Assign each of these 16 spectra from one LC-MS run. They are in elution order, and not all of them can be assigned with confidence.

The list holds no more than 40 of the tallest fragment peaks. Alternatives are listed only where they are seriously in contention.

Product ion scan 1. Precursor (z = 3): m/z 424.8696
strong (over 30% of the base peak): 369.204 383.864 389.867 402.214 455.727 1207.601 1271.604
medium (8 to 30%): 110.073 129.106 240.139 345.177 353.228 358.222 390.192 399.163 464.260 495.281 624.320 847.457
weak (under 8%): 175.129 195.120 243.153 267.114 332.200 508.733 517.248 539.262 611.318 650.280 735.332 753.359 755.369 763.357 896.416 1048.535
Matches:
- NEPEETPSIEK, probability 0.60
- other, probability 0.40
Neutral mass: 1271.587 Da
Interpreted peaks: 402.214 y7 2+; 195.120 y3 2+

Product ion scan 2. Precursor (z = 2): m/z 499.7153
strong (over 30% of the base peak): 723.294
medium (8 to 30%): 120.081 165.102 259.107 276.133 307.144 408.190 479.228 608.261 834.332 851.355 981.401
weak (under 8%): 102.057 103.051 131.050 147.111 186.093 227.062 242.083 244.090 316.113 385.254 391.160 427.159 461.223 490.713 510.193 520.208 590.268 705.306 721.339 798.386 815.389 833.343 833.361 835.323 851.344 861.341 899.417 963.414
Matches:
- FQDEATC[+57.0215]K, probability 0.99
Mass error: -1.5 ppm; Bonds covered: 7 of 7; Neutral mass: 997.416 Da; Residues whose order the peaks leave open: none
Interpreted peaks: 723.294 y6; 120.081 immonium F; 276.133 b2; 834.332 y7-NH3; 608.261 y5; 479.228 y4; 851.355 y7; 307.144 y2; 259.107 b2-NH3; 408.190 y3; 833.343 y7-H2O; 391.160 b3; 590.268 y5-H2O; 490.713 parent-H2O 2+; 461.223 y4-H2O; 244.090 internal QD; 316.113 internal DEA; 520.208 b4; 147.111 y1

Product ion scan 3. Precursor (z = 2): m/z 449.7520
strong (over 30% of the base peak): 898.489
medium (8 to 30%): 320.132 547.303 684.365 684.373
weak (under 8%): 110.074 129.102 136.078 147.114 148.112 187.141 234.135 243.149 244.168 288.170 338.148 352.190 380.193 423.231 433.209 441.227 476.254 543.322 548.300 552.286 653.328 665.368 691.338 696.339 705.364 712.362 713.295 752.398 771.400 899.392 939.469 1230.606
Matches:
- TIHAELSK, probability 0.99
Mass error: -2.8 ppm; Bonds covered: 6 of 7; Neutral mass: 897.489 Da; Residues whose order the peaks leave open: T1-I2
Interpreted peaks: 684.365 y6; 547.303 y5; 110.074 immonium H; 552.286 b5; 129.102 y1-H2O; 187.141 a2; 423.231 b4; 147.114 y1; 665.368 b6; 752.398 b7; 338.148 internal HAE

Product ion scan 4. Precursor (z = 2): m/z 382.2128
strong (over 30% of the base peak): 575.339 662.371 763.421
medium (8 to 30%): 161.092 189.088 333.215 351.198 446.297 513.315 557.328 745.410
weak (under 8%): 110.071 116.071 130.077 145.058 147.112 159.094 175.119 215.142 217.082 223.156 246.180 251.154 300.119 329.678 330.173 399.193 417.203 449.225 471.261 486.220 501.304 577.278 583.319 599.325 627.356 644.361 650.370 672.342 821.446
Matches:
- TSELSVK, probability 0.99
Mass error: -1.7 ppm; Bonds covered: 6 of 6; Neutral mass: 762.411 Da; Residues whose order the peaks leave open: none
Interpreted peaks: 763.421 parent; 662.371 y6; 575.339 y5; 446.297 y4; 333.215 y3; 189.088 b2; 161.092 a2; 557.328 y5-H2O; 300.119 b3-H2O; 644.361 y6-H2O; 147.112 y1; 246.180 y2; 217.082 internal SE; 215.142 y4-NH3 2+

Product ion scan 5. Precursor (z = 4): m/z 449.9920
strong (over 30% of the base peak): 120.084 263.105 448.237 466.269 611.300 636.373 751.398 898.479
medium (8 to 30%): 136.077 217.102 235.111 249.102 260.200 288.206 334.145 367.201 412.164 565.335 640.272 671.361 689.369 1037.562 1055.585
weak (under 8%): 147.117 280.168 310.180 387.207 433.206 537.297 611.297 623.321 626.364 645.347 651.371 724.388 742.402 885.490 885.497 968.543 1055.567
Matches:
- VIHHTTPVTSLYC[+57.0215]LR, probability 0.90
Mass error: -0.8 ppm; Bonds covered: 6 of 14; Neutral mass: 1795.939 Da; Residues whose order the peaks leave open: V1-T6, P7-V8, T9-S10, L14-R15
Interpreted peaks: 448.237 y3; 136.077 immonium Y; 288.206 y2; 689.369 b6; 671.361 b6-H2O; 1055.567 b10-H2O; 537.297 b10 2+; 968.543 b9-H2O; 611.297 y4; 885.497 b8; 724.388 y5

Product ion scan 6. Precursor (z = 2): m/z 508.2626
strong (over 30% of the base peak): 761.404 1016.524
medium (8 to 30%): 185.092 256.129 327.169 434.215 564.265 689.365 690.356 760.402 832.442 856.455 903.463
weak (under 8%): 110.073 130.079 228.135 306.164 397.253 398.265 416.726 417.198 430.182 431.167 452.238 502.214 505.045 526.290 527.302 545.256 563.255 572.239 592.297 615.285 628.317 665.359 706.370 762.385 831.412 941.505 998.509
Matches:
- [+42.0106]-AAAAYEHLK, probability 0.99
Mass error: -2.8 ppm; Bonds covered: 5 of 8; Neutral mass: 1014.511 Da; Residues whose order the peaks leave open: A1-A2, H7-K9
Interpreted peaks: 256.129 b3; 760.402 y6; 689.365 y5; 327.169 b4; 185.092 b2; 397.253 y3; 110.073 immonium H; 228.135 a3; 526.290 y4

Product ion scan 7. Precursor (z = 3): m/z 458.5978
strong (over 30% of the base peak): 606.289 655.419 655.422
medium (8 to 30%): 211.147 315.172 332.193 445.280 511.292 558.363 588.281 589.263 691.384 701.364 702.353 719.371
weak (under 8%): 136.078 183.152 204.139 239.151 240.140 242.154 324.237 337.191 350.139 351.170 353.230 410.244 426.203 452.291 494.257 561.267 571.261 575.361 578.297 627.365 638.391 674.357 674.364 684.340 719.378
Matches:
- QKGEYLPLLQGK, probability 0.90
Mass error: +0.1 ppm; Bonds covered: 5 of 11; Neutral mass: 1372.772 Da; Residues whose order the peaks leave open: Q1-Y5, Q10-K12
Interpreted peaks: 655.419 y6; 606.289 b5; 445.280 y4; 558.363 y5; 589.263 b5-NH3; 719.371 b6; 702.353 b6-NH3; 315.172 y3-NH3; 701.364 b6-H2O; 691.384 a6; 588.281 b5-H2O; 332.193 y3; 136.078 immonium Y; 638.391 y6-NH3; 452.291 internal PLLQ; 426.203 b4-NH3; 578.297 a5; 239.151 b2-H2O

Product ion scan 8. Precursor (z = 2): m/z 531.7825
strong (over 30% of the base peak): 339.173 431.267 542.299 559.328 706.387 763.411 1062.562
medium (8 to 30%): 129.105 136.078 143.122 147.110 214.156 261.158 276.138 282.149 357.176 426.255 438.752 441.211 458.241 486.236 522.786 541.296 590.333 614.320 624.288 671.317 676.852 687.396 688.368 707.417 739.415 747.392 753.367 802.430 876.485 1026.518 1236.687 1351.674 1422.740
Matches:
- EGLGFQGLNK, probability 0.99
Mass error: -0.1 ppm; Bonds covered: 6 of 9; Neutral mass: 1061.550 Da; Residues whose order the peaks leave open: E1-G2, G7-L8, N9-K10
Interpreted peaks: 1062.562 parent; 763.411 y7; 559.328 y5; 431.267 y4; 542.299 y5-NH3; 706.387 y6; 261.158 y2; 486.236 b5-H2O; 282.149 b3-H2O; 671.317 b7-H2O; 522.786 parent-H2O 2+; 876.485 y8; 276.138 internal FQ; 357.176 b4; 438.752 y8 2+

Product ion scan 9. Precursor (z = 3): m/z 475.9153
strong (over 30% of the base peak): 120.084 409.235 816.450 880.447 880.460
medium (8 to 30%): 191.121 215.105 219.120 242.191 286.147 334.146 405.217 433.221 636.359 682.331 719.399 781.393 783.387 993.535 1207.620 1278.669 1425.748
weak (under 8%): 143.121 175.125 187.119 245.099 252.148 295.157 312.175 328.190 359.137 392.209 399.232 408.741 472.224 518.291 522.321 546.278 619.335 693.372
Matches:
- FADVIPM[+15.9949]NLPHR, probability 0.99
Mass error: +0.4 ppm; Bonds covered: 10 of 11; Neutral mass: 1424.724 Da; Residues whose order the peaks leave open: H11-R12
Interpreted peaks: 880.447 y7; 409.235 y3; 816.450 y7-CH4SO; 120.084 immonium F; 334.146 b3; 636.359 y5; 191.121 a2; 1207.620 y10; 1278.669 y11; 783.387 y6; 993.535 y8; 215.105 internal DV; 719.399 y6-CH4SO; 359.137 internal PM[+15.9949]N; 392.209 y3-NH3; 522.321 y4; 472.224 internal IPM[+15.9949]N; 619.335 y5-NH3; 312.175 y2; 328.190 internal DVI

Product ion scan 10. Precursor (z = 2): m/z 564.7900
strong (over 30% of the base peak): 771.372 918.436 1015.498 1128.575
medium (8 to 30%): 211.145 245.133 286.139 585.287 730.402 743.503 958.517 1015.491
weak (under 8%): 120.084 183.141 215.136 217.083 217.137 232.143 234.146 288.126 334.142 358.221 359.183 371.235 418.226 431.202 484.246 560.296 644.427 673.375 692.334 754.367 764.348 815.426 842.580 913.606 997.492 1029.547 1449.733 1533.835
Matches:
- LPFWTSYSK, probability 0.99
Mass error: +0.3 ppm; Bonds covered: 6 of 8; Neutral mass: 1127.565 Da; Residues whose order the peaks leave open: S6-Y7, S8-K9
Interpreted peaks: 1128.575 parent; 771.372 y6; 918.436 y7; 1015.491 y8; 585.287 y5; 211.145 b2; 484.246 y4; 120.084 immonium F; 234.146 y2; 358.221 b3; 997.492 y8-H2O

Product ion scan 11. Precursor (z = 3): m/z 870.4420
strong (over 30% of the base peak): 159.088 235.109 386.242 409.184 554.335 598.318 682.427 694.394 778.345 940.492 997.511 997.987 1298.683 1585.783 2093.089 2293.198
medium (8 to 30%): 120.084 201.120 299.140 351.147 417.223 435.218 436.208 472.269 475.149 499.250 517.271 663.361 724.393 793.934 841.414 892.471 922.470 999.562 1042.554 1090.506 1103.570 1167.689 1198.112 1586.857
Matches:
- SAGTSLVNFFSSLMNLEEKPAPAAK, probability 0.90
Mass error: -6.3 ppm; Bonds covered: 7 of 24; Neutral mass: 2608.304 Da; Residues whose order the peaks leave open: S1-T4, S5-L6, N8-L13, M14-E18, P20-A21, P22-K25
Interpreted peaks: 2293.198 y21; 682.427 y7; 386.242 y4; 1298.683 y12; 2093.089 y19; 554.335 y6; 235.109 internal FS; 598.318 b7-H2O; 997.511 y18 2+; 499.250 b6-H2O; 517.271 b6; 299.140 b4-H2O

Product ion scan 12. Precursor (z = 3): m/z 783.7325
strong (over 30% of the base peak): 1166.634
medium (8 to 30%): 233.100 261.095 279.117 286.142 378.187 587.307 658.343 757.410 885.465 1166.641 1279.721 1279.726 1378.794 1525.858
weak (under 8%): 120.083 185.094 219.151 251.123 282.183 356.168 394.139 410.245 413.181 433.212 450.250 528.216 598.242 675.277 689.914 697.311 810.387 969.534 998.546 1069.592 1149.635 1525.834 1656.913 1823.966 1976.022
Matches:
- EMLGDFMFVIPALQVAHFQR, probability 0.99
Mass error: -2.3 ppm; Bonds covered: 14 of 19; Neutral mass: 2348.176 Da; Residues whose order the peaks leave open: E1-M2, G4-F6, F18-R20
Interpreted peaks: 1166.641 y10; 286.142 internal LGD; 658.343 y5; 885.465 y7; 757.410 y6; 261.095 b2; 378.187 internal MFV; 233.100 a2; 1279.726 y11; 1525.858 y13; 1378.794 y12; 587.307 y4; 279.117 internal FM; 528.216 b5-H2O; 1656.913 y14; 356.168 b3-H2O; 1069.592 y9; 1149.635 y10-NH3; 998.546 y8; 251.123 internal FM-CO; 413.181 b4-H2O; 1976.022 y17; 450.250 y3; 675.277 b6-H2O; 433.212 y3-NH3; 282.183 internal IPA; 689.914 y12 2+; 120.083 immonium F

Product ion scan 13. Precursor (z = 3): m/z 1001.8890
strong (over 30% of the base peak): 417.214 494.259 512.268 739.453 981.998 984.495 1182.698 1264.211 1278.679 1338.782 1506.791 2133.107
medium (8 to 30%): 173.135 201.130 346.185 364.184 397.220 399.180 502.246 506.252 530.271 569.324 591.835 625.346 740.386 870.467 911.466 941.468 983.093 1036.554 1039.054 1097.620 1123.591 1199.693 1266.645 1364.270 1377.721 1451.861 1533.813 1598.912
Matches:
- YISLEGFTQPVAVFLGVPFAKPPLGSLR, probability 0.90
Mass error: -6.0 ppm; Bonds covered: 12 of 27; Neutral mass: 3002.645 Da; Residues whose order the peaks leave open: Y1-I2, G6-F7, P10-V13, G16-V17, P18-K21, P22-R28
Interpreted peaks: 1182.698 y11; 739.453 y7; 1338.782 y13; 1264.211 y24 2+; 1199.693 y23 2+; 1097.620 y21 2+; 1364.270 y26 2+; 1451.861 y14; 911.466 b8; 1598.912 y15; 983.093 y19 2+; 364.184 b3

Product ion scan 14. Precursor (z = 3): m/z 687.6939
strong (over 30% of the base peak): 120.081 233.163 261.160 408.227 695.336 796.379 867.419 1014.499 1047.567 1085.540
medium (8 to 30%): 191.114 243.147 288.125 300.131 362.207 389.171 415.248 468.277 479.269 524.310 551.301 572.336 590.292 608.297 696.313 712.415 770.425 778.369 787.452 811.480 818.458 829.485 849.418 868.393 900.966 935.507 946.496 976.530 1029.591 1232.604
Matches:
- FLTPLGTVFAFATSEAFNK, probability 0.99
Mass error: -1.0 ppm; Bonds covered: 12 of 18; Neutral mass: 2060.060 Da; Residues whose order the peaks leave open: F1-L2, P4-L5, G6-V8, F17-K19
Interpreted peaks: 796.379 y7; 867.419 y8; 261.160 b2; 120.081 immonium F; 695.336 y6; 1014.499 y9; 1085.540 y10; 408.227 y3; 1047.567 b10; 233.163 a2; 811.480 b8-H2O; 608.297 y5; 479.269 y4; 1029.591 b10-H2O; 1232.604 y11; 829.485 b8; 712.415 b7-H2O; 849.418 y8-H2O; 362.207 b3; 900.966 y17 2+; 243.147 b2-H2O; 572.336 b5; 590.292 y5-H2O; 778.369 y7-H2O

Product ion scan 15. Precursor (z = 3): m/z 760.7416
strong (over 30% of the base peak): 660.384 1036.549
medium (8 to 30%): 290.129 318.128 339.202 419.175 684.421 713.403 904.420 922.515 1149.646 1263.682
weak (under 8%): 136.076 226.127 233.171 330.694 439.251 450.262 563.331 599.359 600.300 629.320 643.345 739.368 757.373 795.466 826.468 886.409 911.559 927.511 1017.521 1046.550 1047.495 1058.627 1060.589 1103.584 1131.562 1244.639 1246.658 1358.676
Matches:
- MWTPLQFININYVPLQFR, probability 0.90
Mass error: +4.6 ppm; Bonds covered: 10 of 17; Neutral mass: 2279.203 Da; Residues whose order the peaks leave open: M1-W2, P4-L5, F7-I8, Y12-V13, L15-R18
Interpreted peaks: 660.384 y5; 1036.549 y8; 922.515 y7; 1263.682 y10; 318.128 b2; 339.202 internal PLQ; 713.403 internal PLQFIN; 419.175 b3; 1149.646 y9; 290.129 a2; 1246.658 y10-NH3; 757.373 b6; 739.368 b6-H2O; 599.359 internal PLQFI; 1131.562 b9; 826.468 y13 2+; 1358.676 b11; 643.345 y5-NH3; 1017.521 b8; 563.331 y4; 330.694 y5 2+; 1244.639 b10; 136.076 immonium Y; 629.320 b5

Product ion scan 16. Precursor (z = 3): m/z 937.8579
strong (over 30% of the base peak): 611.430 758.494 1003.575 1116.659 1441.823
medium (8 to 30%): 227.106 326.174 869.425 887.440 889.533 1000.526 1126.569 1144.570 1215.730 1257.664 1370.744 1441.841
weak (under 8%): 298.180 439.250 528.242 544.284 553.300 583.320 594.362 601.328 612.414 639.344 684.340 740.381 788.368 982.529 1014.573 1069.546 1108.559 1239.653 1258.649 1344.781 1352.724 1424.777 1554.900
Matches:
- VLEDSLTEISGLIPEVLNMFPILLR, probability 0.99
Mass error: +0.5 ppm; Bonds covered: 12 of 24; Neutral mass: 2810.552 Da; Residues whose order the peaks leave open: V1-E8, S10-G11, P21-R25
Interpreted peaks: 1441.823 y12; 1003.575 y8; 758.494 y6; 1116.659 y9; 611.430 y5; 889.533 y7; 1257.664 b12; 1126.569 b11-H2O; 326.174 internal PEV; 1144.570 b11; 1215.730 y10; 1370.744 b13; 1000.526 b9; 887.440 b8; 869.425 b8-H2O; 1239.653 b12-H2O; 553.300 internal PEVLN; 1344.781 y11; 1424.777 y12-NH3; 1352.724 b13-H2O; 684.340 internal PEVLNM; 740.381 b7-H2O; 1069.546 b10-H2O; 639.344 b6-H2O; 1554.900 y13

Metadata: Proteins were digested with trypsin.